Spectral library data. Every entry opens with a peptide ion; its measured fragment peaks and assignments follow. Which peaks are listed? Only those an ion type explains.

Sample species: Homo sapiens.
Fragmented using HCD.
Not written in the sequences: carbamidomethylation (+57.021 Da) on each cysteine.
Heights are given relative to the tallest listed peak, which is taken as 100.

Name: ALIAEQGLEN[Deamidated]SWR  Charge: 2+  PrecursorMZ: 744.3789
101.072 7 Imm-Q
157.133 71 a2
159.092 5 Imm-W
173.093 4 internal AE-CO
175.119 20 y1
185.128 100 b2
201.086 6 internal AE
258.109 4 internal EQ
298.212 44 b3
314.170 5 internal IAE
329.144 5 internal AEQ
361.199 5 y2
369.250 7 b4
386.166 4 internal AEQG
448.231 53 y3
486.733 4 y8-H2O++
498.292 7 b5
563.257 32 y4
692.302 33 y5
805.383 13 y6
862.404 61 y7
990.461 27 y8
1101.491 6 y9-H2O
1119.501 25 y9
1190.542 60 y10
Estimated confidence: very strong, 99%

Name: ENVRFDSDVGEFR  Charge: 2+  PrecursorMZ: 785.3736
102.055 5 a1
120.081 58 Imm-F
175.119 17 y1
187.071 2 internal GE
203.066 5 internal DS
235.107 23 internal FD-CO
263.102 27 internal FD
305.161 4 y2-NH3
322.187 26 y2
350.136 4 internal FDS
465.159 8 internal FDSD
491.220 2 y4-NH3
508.251 31 y4
607.318 48 y5
722.349 13 y6
791.360 3 y7-H2O
809.377 70 y7
906.394 4 y8-H2O
924.403 22 y8
1071.471 100 y9
Estimated confidence: very strong, 99%

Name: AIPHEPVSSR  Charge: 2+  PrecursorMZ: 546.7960
110.072 10 Imm-H
157.134 16 a2
158.093 1 y1-NH3
169.134 1 internal PV-CO
175.120 6 y1
185.129 2 b2
197.129 2 internal PV
207.126 6 internal PH-CO
235.120 100 internal PH
239.117 1 internal HE-CO
249.100 5 internal HE-H2O
262.152 1 y2
267.111 11 internal HE
332.158 1 y3-NH3
349.188 2 y3
364.163 15 internal PHE
406.209 5 y7++
445.730 1 y8-H2O++
454.737 8 y8++
527.299 2 y5-H2O
656.341 11 y6-H2O
674.352 50 y6
811.414 12 y7
890.449 1 y8-H2O
891.439 1 y8-NH3
908.462 18 y8
Estimated confidence: very strong, 99%

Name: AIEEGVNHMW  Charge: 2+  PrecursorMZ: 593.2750
110.072 7 Imm-H
157.135 100 a2
159.093 3 Imm-W
185.130 29 b2
205.099 9 y1
215.141 3 internal IE-CO
231.099 3 internal EE-CO
241.084 11 internal EE-H2O
243.136 2 internal IE
252.110 20 internal NH
259.093 4 internal EE
269.108 12 internal HM
314.174 3 b3
336.139 6 y2
383.151 14 internal NHM
408.201 8 internal GVNH
473.198 9 y3
570.214 5 y4-NH3
587.241 9 y4
686.308 2 y5
743.333 11 y6
854.376 4 y7-H2O
872.381 3 y7
983.415 5 y8-H2O
984.405 5 y8-NH3
1001.424 5 y8
Estimated confidence: very strong, 99%